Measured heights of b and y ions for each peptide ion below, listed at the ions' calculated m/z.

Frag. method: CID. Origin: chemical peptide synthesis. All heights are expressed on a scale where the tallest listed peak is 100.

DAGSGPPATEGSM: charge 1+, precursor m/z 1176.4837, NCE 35
[388.1463,1] <b5+> / [423.1544,1] <y4+> / [485.1991,1] <b6+> / [524.2021,2] <y5+> / [582.2518,1] <b7+> / [595.2392,1] <y6+> / [653.2889,16] <b8+> / [692.2920,9] <y7+>
[754.3366,15] <b9+> / [789.3447,100] <y8+> / [846.3662,50] <y9+> / [883.3792,30] <b10+> / [933.3982,14] <y10+> / [940.4007,10] <b11+> / [990.4197,49] <y11+> / [1027.4327,26] <b12+>
[1061.4568,4] <y12+>

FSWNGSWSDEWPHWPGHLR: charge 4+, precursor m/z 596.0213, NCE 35
[175.1190,4] <y1+> / [213.1346,6] <y3++> / [235.1077,9] <b2+> / [255.8100,3] <y6+++> / [288.2030,3] <y2+> / [290.1717,3] <y5++> / [301.4963,3] <y7+++> / [383.2114,8] <y6++>
[395.8737,4] <y9+++> / [421.1870,6] <b3+> / [425.2619,6] <y3+> / [451.7408,20] <y7++> / [477.2302,14] <y11+++> / [482.2834,18] <y4+> / [500.2672,48] <y8++> / [506.2408,34] <y12+++>
[535.2300,16] <b4+> / [568.2673,66] <y13+++> / [579.3362,38] <y5+> / [597.2780,1] <y14+++> / [616.2852,11] <y15+++> / [654.2994,16] <y16+++> / [657.8282,18] <y10++> / [679.2834,24] <b6+>
[698.6274,7] <b17+++> / [715.3416,61] <y11++> / [736.3221,14] <b18+++> / [745.3365,14] <y18+++> / [758.8577,100] <y12++> / [765.4155,16] <y6+> / [808.8313,14] <b13++> / [851.8973,16] <y13++>
[865.3628,4] <b7+> / [895.4133,4] <y14++> / [901.8710,1] <b14++> / [902.4744,3] <y7+> / [923.9241,5] <y15++> / [950.3973,1] <b15++> / [952.3948,3] <b8+> / [978.9081,2] <b16++>
[980.9455,5] <y16++> / [999.5272,4] <y8+> / [1047.4375,1] <b17++> / [1067.4218,1] <b9+> / [1103.9796,1] <b18++> / [1185.6064,1] <y9+> / [1196.4644,3] <b10+> / [1429.6760,1] <y11+>

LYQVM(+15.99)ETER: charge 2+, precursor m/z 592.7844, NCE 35
[175.1190,3] <y1+> / [267.6295,1] <y4++> / [277.1547,27] <b2+> / [304.1616,11] <y2+> / [341.1472,5] <y5++> / [390.6815,1] <y6++> / [405.2092,55] <y3+> / [405.2133,55] <b3+>
[454.7108,63] <y7++> / [504.2816,18] <b4+> / [534.2518,28] <y4+> / [536.2424,37] <y8++> / [651.3171,11] <b5+> / [681.2872,66] <y5+> / [780.3557,100] <y6+> / [780.3597,100] <b6+>
[881.4073,6] <b7+> / [908.4142,96] <y7+> / [1010.4500,6] <b8+> / [1071.4775,3] <y8+>

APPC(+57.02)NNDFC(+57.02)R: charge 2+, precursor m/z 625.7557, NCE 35
[266.1499,2] <b3+> / [335.1496,2] <y2+> / [413.1690,1] <y6++> / [426.1806,2] <b4+> / [482.2180,12] <y3+> / [493.1844,2] <y7++> / [540.2235,2] <b5+> / [541.7108,98] <y8++>
[590.2371,100] <y9++> / [597.2449,4] <y4+> / [654.2664,1] <b6+> / [711.2879,5] <y5+> / [769.2933,7] <b7+> / [825.3308,9] <y6+> / [916.3618,1] <b8+> / [985.3615,5] <y7+>
[1076.3925,1] <b9+> / [1082.4142,71] <y8+> / [1179.4670,1] <y9+>

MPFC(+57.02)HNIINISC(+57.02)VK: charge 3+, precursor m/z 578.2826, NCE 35
[229.1005,17] <b2+> / [246.1812,4] <y2+> / [247.1256,1] <y4++> / [360.6891,11] <y6++> / [376.1689,6] <b3+> / [394.1544,19] <b6++> / [417.2311,9] <y7++> / [450.6964,45] <b7++>
[473.7731,6] <y8++> / [493.2439,61] <y4+> / [507.2384,41] <b8++> / [564.2599,30] <b9++> / [599.3240,4] <y10++> / [606.3279,20] <y5+> / [620.8019,11] <b10++> / [664.3179,2] <b11++>
[673.2585,9] <b5+> / [720.3709,100] <y6+> / [752.8736,35] <y12++> / [787.3015,7] <b6+> / [793.8674,7] <b13++> / [801.4000,68] <y13++> / [833.4550,42] <y7+> / [900.3855,16] <b7+>
[946.5390,3] <y8+> / [1013.4695,3] <b8+> / [1060.5819,2] <y9+> / [1127.5125,2] <b9+>

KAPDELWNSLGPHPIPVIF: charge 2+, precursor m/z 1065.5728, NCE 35
[378.2387,1] <y3+> / [412.2191,8] <b4+> / [475.2915,34] <y4+> / [521.2536,1] <b9++> / [541.2617,6] <b5+> / [545.3264,2] <y10++> / [588.3755,3] <y5+> / [606.3064,3] <b11++>
[654.3457,8] <b6+> / [685.4283,15] <y6+> / [723.3622,12] <b13++> / [771.8886,13] <b14++> / [795.4456,6] <y14++> / [822.4872,15] <y7+> / [828.4307,65] <b15++> / [840.4250,16] <b7+>
[859.9669,4] <y15++> / [876.9570,9] <b16++> / [917.4803,16] <y16++> / [919.5400,39] <y8+> / [926.4912,85] <b17++> / [954.4680,21] <b8+> / [966.0067,45] <y17++> / [976.5615,63] <y9+>
[983.0333,100] <b18++> / [1001.5253,28] <y18++> / [1041.5000,8] <b9+> / [1089.6455,15] <y10+> / [1154.5841,35] <b10+> / [1176.6776,25] <y11+> / [1211.6055,33] <b11+> / [1290.7205,28] <y12+>
[1308.6583,3] <b12+> / [1445.7172,50] <b13+> / [1476.7998,34] <y13+> / [1542.7699,2] <b14+> / [1589.8839,10] <y14+> / [1655.8540,75] <b15+> / [1718.9265,17] <y15+> / [1752.9067,1] <b16+>
[1833.9534,2] <y16+> / [1851.9752,1] <b17+> / [1931.0061,3] <y17+> / [1965.0592,1] <b18+>

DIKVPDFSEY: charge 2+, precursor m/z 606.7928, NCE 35
[182.0812,25] <y1+> / [229.1183,17] <b2+> / [277.1708,2] <b5++> / [311.1237,8] <y2+> / [357.2133,21] <b3+> / [398.1558,24] <y3+> / [408.2185,5] <b7++> / [451.7346,9] <b8++>
[456.2816,100] <b4+> / [492.7373,7] <y8++> / [516.2559,71] <b9++> / [545.2242,10] <y4+> / [549.2793,6] <y9++> / [553.3344,10] <b5+> / [660.2512,7] <y5+> / [668.3614,9] <b6+>
[757.3039,90] <y6+> / [815.4298,36] <b7+> / [856.3723,50] <y7+> / [902.4618,26] <b8+> / [984.4673,64] <y8+> / [1031.5044,89] <b9+> / [1097.5514,1] <y9+>

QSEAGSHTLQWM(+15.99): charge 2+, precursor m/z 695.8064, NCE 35
[216.0979,2] <b2+> / [345.1405,6] <b3+> / [349.1486,1] <b7++> / [352.1326,100] <y2+> / [416.1776,5] <b4+> / [416.1945,5] <y6++> / [456.2145,3] <b9++> / [473.1991,6] <b5+>
[480.1911,24] <y3+> / [488.2213,1] <y8++> / [520.2438,5] <b10++> / [523.7398,3] <y9++> / [560.2311,3] <b6+> / [588.2611,4] <y10++> / [593.2752,9] <y4+> / [613.2834,46] <b11++>
[798.3376,5] <b8+> / [831.3818,9] <y6+> / [911.4218,29] <b9+> / [918.4138,8] <y7+> / [975.4353,17] <y8+> / [1039.4803,73] <b10+> / [1046.4724,13] <y9+> / [1175.5150,6] <y10+>
[1225.5596,35] <b11+> / [1262.5470,1] <y11+>